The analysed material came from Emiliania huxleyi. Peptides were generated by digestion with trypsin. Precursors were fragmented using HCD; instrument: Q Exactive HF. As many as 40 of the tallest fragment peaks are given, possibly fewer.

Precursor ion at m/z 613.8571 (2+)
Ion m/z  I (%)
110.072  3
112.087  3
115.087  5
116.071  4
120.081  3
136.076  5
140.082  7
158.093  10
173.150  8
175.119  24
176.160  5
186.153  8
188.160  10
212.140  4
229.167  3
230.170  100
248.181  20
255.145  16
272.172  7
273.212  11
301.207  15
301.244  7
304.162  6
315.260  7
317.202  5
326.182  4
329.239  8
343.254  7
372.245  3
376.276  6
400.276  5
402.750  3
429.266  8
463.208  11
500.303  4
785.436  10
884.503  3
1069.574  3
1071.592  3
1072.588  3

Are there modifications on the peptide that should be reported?
Yes, report a TMT 6/10/11-plex tag on the N-terminus.

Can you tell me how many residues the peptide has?
It has 10 residues.

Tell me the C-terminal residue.
Arginine (R).

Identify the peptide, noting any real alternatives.
[TMT6plex]-AQADLGVAPR
Match confidence: 99%
Lower-ranked matches: -

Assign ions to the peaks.
112.087 -> imm(R-NH3); 158.093 -> y1-NH3; 175.119 -> y1; 230.170 -> whole tag; 255.145 -> y2-NH3; 272.172 -> y2; 273.212 -> a1; 301.207 -> b1; 326.182 -> y3-NH3; 429.266 -> b2; 500.303 -> b3; 785.436 -> b6; 884.503 -> b7

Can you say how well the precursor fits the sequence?
The theoretical m/z is 613.8564, which gives an error of +1.2 ppm.

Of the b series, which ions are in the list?
b1, b2, b3, b6 and b7.